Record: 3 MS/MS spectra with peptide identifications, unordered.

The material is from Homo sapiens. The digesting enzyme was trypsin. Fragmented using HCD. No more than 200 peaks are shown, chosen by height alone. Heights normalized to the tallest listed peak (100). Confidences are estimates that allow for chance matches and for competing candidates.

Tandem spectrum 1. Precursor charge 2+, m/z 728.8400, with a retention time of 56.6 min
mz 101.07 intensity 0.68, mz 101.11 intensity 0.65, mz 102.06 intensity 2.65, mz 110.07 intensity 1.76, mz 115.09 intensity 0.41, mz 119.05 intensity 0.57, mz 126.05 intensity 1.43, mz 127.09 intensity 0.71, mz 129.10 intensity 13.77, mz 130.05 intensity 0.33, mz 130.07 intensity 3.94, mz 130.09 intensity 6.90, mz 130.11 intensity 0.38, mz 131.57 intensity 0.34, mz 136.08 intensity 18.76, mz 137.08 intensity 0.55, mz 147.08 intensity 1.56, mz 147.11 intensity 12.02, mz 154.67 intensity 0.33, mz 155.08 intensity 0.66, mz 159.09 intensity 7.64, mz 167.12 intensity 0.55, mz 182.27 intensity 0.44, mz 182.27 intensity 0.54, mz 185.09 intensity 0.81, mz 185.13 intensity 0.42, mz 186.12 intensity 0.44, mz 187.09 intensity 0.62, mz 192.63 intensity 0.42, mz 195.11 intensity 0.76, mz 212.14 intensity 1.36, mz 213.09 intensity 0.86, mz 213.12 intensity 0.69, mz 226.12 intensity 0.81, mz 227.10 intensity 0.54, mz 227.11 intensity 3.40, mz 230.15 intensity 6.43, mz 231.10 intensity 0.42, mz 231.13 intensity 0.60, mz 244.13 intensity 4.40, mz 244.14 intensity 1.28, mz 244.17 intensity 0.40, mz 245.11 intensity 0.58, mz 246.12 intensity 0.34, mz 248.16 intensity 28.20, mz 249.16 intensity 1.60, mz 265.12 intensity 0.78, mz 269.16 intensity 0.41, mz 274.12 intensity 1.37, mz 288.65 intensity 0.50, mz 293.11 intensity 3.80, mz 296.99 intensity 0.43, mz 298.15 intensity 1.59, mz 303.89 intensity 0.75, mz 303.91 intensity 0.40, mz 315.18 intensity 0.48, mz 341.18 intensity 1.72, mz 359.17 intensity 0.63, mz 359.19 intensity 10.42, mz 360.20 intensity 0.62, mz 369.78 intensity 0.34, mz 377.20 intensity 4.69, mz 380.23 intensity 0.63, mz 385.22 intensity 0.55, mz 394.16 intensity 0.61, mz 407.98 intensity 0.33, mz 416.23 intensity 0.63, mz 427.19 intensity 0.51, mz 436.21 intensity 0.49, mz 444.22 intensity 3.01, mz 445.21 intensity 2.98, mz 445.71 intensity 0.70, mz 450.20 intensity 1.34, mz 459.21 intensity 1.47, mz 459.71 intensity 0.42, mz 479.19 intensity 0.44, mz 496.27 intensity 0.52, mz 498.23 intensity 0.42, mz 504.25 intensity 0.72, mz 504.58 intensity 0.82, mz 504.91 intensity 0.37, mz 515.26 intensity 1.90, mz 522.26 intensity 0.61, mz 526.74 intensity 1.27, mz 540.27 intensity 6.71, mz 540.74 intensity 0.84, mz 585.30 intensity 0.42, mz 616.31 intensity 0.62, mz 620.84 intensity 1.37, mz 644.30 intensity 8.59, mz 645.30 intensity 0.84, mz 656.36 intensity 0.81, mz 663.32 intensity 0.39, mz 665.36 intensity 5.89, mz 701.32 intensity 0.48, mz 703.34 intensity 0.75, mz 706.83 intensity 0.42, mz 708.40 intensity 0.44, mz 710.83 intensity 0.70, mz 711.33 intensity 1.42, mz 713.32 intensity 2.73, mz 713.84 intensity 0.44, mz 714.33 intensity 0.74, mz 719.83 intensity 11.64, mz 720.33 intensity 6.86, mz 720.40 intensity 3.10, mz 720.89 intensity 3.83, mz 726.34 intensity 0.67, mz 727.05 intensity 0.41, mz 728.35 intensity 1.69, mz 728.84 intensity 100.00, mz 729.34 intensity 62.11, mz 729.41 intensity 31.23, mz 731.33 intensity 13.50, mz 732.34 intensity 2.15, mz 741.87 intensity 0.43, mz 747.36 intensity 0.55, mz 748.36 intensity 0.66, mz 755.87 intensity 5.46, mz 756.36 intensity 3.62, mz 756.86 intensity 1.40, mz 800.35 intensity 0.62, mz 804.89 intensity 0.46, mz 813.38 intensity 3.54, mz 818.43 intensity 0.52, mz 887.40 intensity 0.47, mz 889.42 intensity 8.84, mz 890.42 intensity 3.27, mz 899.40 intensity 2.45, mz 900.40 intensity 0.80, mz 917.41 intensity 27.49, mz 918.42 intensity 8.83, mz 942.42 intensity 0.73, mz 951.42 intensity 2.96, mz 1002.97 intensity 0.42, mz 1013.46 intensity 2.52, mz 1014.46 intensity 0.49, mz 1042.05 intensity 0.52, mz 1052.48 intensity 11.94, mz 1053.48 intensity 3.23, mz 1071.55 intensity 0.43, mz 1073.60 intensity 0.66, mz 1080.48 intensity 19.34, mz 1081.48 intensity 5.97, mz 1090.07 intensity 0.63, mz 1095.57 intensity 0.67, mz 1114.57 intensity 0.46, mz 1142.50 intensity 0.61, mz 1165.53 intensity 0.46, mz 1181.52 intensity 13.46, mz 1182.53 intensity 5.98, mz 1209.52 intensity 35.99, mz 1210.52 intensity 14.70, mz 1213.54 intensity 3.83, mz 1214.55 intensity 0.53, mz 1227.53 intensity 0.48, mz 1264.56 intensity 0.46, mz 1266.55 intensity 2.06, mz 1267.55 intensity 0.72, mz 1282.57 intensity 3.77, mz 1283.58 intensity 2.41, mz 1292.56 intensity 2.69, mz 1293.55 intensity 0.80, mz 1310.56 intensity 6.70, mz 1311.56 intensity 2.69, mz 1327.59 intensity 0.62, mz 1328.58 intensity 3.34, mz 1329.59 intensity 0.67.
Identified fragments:
- 147.11: y1 +K
- 248.16: y2 +T
- 377.20: y3 +Q(deam)
- 540.27: y4 +Y
- 726.34: y5 +W
- 813.38: y6 +S
- 942.42: y7 +E
- 1013.46: y8 +A
- 1142.50: y9 +E
- 1213.54: y10 +A
- 244.14: b2 +SR
- 315.18: b3 +A
- 444.22: b4 +E
- 515.26: b5 +A
- 644.30: b6 +E
- 731.33: b7 +S
- 917.41: b8 +W
- 459.21: b8^2+
- 1080.48: b9 +Y
- 540.74: b9^2+
- 1209.52: b10 +Q(deam)
- 1310.56: b11 +T
- 129.10: y1-H2O
- 130.09: y1-NH3
- 230.15: y2-H2O
- 231.13: y2-NH3
- 359.19: y3-H2O
- 522.26: y4-H2O
- 227.11: b2-NH3
- 298.15: b3-NH3
- 427.19: b4-NH3
- 498.23: b5-NH3
- 713.32: b7-H2O
- 899.40: b8-H2O
- 450.20: b8-H2O^2+
- 1292.56: b11-H2O
- 416.23: a4
- 616.31: a6
- 703.34: a7
- 889.42: a8
- 1052.48: a9
- 1181.52: a10
- 1282.57: a11
- 719.83: precursor-H2O^2+
- 728.84: precursor^2+
- 213.09: internal Q(deam)T-H2O
- 231.10: internal Q(deam)T
- 246.12: internal SW-CO
- 265.12: internal YQ(deam)-CO
- 274.12: internal SW
- 293.11: internal YQ(deam)
- 394.16: internal YQ(deam)T
- 479.19: internal WYQ(deam)
- 101.11: K immonium
- 102.06: E immonium
- 136.08: Y immonium
- 159.09: W immonium
- 137.08: Y immonium isotope
- 249.16: y2 isotope
- 360.20: y3-H2O isotope
- 459.71: b8^2+ isotope
- 645.30: b6 isotope
- 714.33: b7-H2O isotope
- 720.33: precursor-H2O^2+ isotope
- 729.34: precursor^2+ isotope
- 732.34: b7 isotope
- 890.42: a8 isotope
- 900.40: b8-H2O isotope
- 918.42: b8 isotope
- 1014.46: y8 isotope
- 1053.48: a9 isotope
- 1081.48: b9 isotope
- 1182.53: a10 isotope
- 1210.52: b10 isotope
- 1214.55: y10 isotope
- 1283.58: a11 isotope
- 1293.55: b11-H2O isotope
- 1311.56: b11 isotope
Likeliest peptide: SRAEAESWYQ(deam)TK
Estimated confidence: very high
Could also be: n/a
PTMs: deamidation on Q10
Precursor error: +1.7 ppm
Backbone bonds with an ion: 10 of 11
Precursor neutral mass: 1455.665 Da

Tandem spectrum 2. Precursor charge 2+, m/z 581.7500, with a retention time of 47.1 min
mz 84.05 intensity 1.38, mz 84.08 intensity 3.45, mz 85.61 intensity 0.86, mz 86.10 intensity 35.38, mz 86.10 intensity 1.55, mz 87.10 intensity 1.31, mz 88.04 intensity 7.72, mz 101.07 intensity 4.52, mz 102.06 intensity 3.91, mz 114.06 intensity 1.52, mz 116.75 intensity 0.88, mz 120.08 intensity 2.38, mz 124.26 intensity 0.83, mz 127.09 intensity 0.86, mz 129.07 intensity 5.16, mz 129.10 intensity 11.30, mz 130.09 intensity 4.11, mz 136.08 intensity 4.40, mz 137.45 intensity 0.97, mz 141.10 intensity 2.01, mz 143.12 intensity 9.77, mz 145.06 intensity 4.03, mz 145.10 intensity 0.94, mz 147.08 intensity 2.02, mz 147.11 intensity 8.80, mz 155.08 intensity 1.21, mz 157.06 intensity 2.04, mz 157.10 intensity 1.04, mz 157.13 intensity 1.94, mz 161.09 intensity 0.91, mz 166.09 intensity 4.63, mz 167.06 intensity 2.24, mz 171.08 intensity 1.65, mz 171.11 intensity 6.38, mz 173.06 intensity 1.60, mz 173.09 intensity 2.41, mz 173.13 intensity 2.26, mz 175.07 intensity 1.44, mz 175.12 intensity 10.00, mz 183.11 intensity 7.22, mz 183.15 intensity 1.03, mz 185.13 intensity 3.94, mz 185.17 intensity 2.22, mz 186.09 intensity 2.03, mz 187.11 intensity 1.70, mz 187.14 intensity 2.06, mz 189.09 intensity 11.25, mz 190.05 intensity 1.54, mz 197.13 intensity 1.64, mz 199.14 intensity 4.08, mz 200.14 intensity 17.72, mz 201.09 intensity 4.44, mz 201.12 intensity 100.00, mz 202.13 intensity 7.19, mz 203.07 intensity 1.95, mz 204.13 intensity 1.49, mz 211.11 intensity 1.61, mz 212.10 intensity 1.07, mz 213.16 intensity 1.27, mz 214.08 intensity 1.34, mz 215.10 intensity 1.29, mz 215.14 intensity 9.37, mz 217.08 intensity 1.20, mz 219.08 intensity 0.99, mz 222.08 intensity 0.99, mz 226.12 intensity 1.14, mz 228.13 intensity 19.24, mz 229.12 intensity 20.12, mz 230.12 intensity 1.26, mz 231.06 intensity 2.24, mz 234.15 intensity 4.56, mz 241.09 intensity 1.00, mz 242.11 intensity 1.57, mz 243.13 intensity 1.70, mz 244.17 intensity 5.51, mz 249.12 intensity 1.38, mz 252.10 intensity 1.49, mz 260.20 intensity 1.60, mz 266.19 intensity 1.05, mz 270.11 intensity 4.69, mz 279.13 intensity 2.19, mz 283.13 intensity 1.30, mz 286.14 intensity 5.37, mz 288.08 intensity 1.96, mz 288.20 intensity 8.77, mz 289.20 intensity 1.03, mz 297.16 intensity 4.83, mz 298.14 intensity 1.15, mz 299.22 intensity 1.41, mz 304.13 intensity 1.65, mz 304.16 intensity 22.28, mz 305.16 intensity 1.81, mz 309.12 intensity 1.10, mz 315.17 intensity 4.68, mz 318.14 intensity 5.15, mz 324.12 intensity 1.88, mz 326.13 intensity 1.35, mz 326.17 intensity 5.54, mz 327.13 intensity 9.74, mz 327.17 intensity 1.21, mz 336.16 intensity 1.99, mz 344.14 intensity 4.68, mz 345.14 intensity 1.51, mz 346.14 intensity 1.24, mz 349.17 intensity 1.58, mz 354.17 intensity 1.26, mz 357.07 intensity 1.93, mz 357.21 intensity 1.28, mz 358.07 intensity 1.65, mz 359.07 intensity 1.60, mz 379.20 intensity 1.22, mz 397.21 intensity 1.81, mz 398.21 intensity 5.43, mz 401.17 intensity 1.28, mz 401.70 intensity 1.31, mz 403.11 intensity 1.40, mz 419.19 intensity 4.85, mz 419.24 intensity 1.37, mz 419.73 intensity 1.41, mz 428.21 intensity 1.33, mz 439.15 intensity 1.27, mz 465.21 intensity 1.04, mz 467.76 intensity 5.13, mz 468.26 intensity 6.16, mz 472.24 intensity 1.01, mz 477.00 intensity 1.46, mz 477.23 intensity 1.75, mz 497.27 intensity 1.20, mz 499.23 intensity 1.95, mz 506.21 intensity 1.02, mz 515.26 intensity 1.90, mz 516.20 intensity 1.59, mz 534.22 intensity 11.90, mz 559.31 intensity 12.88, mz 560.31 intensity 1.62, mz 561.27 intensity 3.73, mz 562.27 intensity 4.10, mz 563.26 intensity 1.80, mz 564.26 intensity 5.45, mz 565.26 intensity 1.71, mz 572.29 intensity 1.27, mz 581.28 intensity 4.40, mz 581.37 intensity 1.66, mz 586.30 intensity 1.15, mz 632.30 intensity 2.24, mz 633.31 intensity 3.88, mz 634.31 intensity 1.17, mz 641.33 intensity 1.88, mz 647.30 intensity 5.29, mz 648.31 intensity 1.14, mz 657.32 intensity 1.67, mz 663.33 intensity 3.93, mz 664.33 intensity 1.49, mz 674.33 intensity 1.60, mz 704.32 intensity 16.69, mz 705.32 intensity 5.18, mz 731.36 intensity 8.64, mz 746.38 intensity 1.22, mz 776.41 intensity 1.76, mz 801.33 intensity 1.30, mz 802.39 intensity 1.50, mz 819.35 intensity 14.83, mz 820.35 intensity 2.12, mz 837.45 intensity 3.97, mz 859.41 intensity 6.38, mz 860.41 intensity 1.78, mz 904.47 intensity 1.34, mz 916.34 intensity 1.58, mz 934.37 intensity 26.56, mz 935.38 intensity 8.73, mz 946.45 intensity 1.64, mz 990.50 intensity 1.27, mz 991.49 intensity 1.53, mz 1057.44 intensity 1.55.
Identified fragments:
- 175.12: y1 +R
- 304.16: y2 +E
- 419.19: y3 +D
- 534.22: y4 +D
- 647.30: y5 +I
- 704.32: y6 +G
- 819.35: y7 +D
- 934.37: y8 +D
- 229.12: b2 +N(deam)L
- 344.14: b3 +D
- 516.20: b5 +DG
- 801.33: y7-H2O
- 401.17: y7-H2O^2+
- 211.11: b2-H2O
- 326.13: b3-H2O
- 88.04: a1
- 201.12: a2
- 143.12: internal GI-CO
- 145.06: internal DG-CO
- 171.11: internal GI
- 173.06: internal DG
- 203.07: internal DD-CO
- 231.06: internal DD
- 286.14: internal DGI
- 288.08: internal DDG
- 84.05: E-H2O immonium
- 86.10: L/I immonium
- 102.06: E immonium
- 87.10: L/I immonium isotope
- 202.13: a2 isotope
- 305.16: y2 isotope
- 648.31: y5 isotope
- 705.32: y6 isotope
- 820.35: y7 isotope
- 935.38: y8 isotope
Likeliest peptide: N(deam)LDDGIDDER
Estimated confidence: very high
Could also be: n/a
PTMs: deamidation on N1
Precursor error: +5.9 ppm
Backbone bonds with an ion: 8 of 9
Precursor neutral mass: 1161.485 Da

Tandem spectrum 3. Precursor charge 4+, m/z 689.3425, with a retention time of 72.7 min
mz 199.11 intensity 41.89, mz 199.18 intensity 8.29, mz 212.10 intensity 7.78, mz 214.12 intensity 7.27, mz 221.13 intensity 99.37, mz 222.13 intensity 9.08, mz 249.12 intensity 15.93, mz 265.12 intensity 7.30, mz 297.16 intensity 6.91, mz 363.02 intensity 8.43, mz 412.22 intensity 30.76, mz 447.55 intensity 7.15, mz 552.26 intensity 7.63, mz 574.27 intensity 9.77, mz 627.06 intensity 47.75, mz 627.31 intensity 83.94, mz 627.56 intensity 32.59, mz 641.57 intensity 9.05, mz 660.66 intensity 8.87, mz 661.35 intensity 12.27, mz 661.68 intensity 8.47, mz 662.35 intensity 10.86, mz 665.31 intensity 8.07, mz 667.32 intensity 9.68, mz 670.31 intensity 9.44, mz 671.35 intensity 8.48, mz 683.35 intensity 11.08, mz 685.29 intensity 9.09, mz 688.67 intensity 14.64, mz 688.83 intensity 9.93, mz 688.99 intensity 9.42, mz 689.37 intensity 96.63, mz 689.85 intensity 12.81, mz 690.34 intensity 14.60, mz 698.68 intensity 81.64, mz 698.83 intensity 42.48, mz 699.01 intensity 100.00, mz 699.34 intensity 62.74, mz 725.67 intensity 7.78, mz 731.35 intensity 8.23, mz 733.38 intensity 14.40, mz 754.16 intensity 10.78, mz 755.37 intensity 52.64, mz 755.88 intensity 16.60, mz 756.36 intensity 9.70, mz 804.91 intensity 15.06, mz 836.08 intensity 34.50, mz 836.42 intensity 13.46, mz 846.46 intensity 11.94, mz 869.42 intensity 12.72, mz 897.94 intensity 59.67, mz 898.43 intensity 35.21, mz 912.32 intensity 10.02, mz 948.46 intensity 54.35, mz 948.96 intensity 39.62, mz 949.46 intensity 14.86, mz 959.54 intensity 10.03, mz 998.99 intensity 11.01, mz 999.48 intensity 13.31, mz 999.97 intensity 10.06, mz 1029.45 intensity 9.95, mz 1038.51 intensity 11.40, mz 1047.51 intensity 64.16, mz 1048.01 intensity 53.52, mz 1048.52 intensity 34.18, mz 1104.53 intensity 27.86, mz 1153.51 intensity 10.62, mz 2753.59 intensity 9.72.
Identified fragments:
- 552.26: y10^2+
- 670.31: y12^2+ +HV
- 698.83: y13^2+ +G
- 755.37: y14^2+ +I
- 804.91: y15^2+ +V
- 869.42: y16^2+ +E
- 897.94: y17^2+ +G
- 948.46: y18^2+ +T
- 998.99: y19^2+ +T
- 1047.51: y20^2+ +P
- 698.68: y20^3+
- 1104.53: y21^2+ +N
- 627.06: y24^4+ +PTV
- 249.12: b2 +TF
- 1038.51: y20-H2O^2+
- 999.48: b10-NH3
- 221.13: a2
- 199.11: internal PT
- 212.10: internal NP
- 214.12: internal VN
- 412.22: internal PTVN
- 222.13: a2 isotope
- 627.31: y24^4+ isotope
- 627.56: y24^4+ 2nd isotope
- 699.01: y20^3+ isotope
- 699.34: y20^3+ 2nd isotope
- 755.88: y14^2+ isotope
- 898.43: y17^2+ isotope
- 948.96: y18^2+ isotope
- 949.46: y18^2+ 2nd isotope
- 1048.01: y20^2+ isotope
- 1048.52: y20^2+ 2nd isotope
Likeliest peptide: TFPTVNPTTGEVIGHVAEGDRADVDR isolated at M+1
Estimated confidence: high
Could also be: n/a
PTMs: none
Backbone bonds with an ion: 12 of 25
Protein match: Aldehyde dehydrogenase X, mitochondrial (ALDH1B1, P30837)
Precursor neutral mass: 2753.341 Da (M+1 peak)